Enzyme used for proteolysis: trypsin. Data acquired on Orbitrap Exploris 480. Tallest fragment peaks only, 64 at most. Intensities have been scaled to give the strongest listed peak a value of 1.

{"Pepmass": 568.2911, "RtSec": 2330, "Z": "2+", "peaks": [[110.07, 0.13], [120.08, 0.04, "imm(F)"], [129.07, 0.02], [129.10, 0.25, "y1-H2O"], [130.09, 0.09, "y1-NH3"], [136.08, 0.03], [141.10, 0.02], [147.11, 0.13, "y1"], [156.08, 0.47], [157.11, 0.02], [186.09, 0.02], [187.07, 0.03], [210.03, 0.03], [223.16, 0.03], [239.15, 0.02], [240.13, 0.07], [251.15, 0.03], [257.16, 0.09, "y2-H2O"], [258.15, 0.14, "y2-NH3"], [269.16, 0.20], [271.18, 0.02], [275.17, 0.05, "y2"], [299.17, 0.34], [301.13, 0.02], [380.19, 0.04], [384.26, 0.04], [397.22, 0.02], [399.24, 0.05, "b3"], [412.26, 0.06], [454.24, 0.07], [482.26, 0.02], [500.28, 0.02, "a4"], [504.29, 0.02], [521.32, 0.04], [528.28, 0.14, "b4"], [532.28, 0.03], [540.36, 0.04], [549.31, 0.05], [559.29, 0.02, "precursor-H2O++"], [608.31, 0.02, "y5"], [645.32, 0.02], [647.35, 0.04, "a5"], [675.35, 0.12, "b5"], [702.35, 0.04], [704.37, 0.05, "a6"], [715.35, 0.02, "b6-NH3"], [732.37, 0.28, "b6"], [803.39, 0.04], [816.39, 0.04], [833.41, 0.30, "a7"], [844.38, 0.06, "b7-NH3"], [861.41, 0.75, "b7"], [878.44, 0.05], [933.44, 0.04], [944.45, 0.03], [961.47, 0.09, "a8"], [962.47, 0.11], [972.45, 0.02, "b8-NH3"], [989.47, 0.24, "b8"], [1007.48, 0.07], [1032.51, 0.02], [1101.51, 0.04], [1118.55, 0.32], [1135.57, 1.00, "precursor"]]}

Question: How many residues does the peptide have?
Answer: Its length is 9 residues.

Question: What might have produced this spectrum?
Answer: {"RIEEFGEQK": 0.99}